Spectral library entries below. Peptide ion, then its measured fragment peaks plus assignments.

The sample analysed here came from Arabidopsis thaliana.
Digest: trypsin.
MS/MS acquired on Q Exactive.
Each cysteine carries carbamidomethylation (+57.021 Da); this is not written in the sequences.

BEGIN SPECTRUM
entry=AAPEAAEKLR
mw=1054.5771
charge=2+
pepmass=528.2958
mass/charge         relative abundance  Annotation
84.045              27                  imm. E-H2O
84.082              49                  imm. K-NH3
86.097              98                  imm. L/I
97.897              103
110.072             47
115.087             136                 a2+
129.103             72
143.082             86                  b2+
145.098             114
147.113             29
173.093             116
175.119             53                  y1+
187.108             34
199.109             104                 PE-CO internal
210.026             24
227.103             166                 PE internal
244.130             162
262.051             28
272.171             36
298.140             61                  APE internal
300.100             25
315.168             32
344.209             46                  y6++
369.174             30                  b4+
371.234             97
406.754             47
408.736             42                  y7++
416.300             45                  y3+
439.251             43
448.248             28                  y8-H2O++
457.260             999                 y8++
492.777             43                  y9++
498.223             28                  PEAAE internal
616.377             64                  y5+
687.419             205                 y6+
741.466             189
816.465             113                 y7+
816.603             24
883.533             64
913.511             102                 y8+
END SPECTRUM
Chance of being right: 99%